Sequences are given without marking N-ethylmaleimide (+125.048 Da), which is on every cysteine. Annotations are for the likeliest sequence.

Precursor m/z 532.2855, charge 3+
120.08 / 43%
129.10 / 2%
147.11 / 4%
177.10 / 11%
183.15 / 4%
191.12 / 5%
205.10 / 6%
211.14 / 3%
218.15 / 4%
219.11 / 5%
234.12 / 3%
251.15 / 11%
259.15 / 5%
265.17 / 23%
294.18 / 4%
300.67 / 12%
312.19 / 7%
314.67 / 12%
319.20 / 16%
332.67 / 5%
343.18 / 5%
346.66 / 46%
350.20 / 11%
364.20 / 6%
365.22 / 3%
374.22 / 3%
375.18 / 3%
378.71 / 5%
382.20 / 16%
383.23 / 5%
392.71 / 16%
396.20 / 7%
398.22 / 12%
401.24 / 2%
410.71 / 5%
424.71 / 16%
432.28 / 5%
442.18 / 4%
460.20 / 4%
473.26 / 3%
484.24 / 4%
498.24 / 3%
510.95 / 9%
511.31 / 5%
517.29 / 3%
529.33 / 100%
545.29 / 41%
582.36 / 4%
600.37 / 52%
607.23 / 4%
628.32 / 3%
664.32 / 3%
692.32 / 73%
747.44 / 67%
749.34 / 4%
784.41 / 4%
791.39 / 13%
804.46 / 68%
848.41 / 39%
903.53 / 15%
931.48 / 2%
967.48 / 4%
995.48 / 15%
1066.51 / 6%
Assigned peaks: y1 +K (147.11); y2 +A (218.15); y3 +T (319.20); y4 +L (432.28); y5 +P (529.33); y5++ (265.17); y6 +A (600.37); y7 +F (747.44); y7++ (374.22); y8 +G (804.46); y9 +V (903.53); b2 +LH (251.15); b3 +F (398.22); b4 +F (545.29); b5 +M(+15.99) (692.32); b5++ (346.66); b6 +V (791.39); b6++ (396.20); b7 +G (848.41); b7++ (424.71); b8 +F (995.48); b8++ (498.24); b9 +A (1066.51); y1-H2O (129.10); y6-H2O (582.36); y7-H2O++ (365.22); b5-CH4SO (628.32); b7-CH4SO (784.41); b8-CH4SO (931.48); a4 (517.29); a5 (664.32); prec-CH4SO+++ (510.95); internal-GF-CO (177.10); internal-PL-CO (183.15); internal-FA-CO (191.12); internal-GF (205.10); internal-PL (211.14); internal-FA (219.11); internal-PLT-H2O (294.18); internal-PLT (312.19); internal-APLT (383.23); internal-FFM(+15.99) (442.18); Imm-F (120.08)
Sequence: LHFFM(+15.99)VGFAPLTAK (confidence 0.99)
Mods: oxidation on M5 | Calculated mass: 1593.8378 Da | Mass error: -1.9 ppm | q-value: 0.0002 | Residues whose order the peaks leave open: L1-H2

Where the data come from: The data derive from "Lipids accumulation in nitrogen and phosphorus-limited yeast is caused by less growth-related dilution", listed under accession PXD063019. Species in the dataset: Yarrowia lipolytica and Rhodotorula toruloides. The sample: strain: IFO0880; material: cells; method: label-free data-dependent acquisition, Orbitrap Fusion Lumos. Enzyme used for proteolysis: trypsin. Fragmentation was done with HCD.